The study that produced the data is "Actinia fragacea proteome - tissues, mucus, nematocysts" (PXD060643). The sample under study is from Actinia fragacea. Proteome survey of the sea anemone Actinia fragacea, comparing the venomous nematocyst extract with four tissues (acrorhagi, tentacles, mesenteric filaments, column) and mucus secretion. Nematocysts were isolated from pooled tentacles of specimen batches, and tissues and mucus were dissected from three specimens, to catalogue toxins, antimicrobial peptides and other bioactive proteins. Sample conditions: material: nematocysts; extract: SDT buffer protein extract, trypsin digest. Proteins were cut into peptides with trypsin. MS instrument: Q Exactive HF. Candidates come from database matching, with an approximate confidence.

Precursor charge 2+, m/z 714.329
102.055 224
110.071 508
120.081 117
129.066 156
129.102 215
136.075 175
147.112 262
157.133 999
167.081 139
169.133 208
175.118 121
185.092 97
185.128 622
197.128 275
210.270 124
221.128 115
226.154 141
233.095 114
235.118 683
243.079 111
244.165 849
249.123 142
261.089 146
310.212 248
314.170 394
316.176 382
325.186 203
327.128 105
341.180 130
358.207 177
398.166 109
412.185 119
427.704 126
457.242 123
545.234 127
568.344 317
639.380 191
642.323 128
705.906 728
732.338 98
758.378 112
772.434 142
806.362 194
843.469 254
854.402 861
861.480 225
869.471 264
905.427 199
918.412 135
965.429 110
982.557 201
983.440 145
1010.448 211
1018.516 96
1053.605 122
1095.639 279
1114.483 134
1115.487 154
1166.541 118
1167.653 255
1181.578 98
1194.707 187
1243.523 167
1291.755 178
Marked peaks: immonium E 102.06, immonium F 120.08, y1-H2O 129.10, immonium Y 136.08, y1 147.11, a2 157.13, b2 185.13, b3 314.17, internal PDN 327.13, internal PDNA 398.17, y7++ 427.70, y3 457.24, internal PDNAF 545.23, y5 642.32, y7 854.40, y8-H2O 965.43, y8 983.44, y9 1114.48, y9 M+1 1115.49, y10 1243.52
Top hit: AIEMEPDNAFYK
Estimated probability: 0.99
Other possibilities: none
Elemental formula: C64H94N14O21S
Calculated mass: 1426.6439 Da
Matched intensity: 35%
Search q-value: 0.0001
Observed mass: 1426.643 Da
Order not fixed by the main ion series: A1-I2, P6-D7, N8-A9, F10-Y11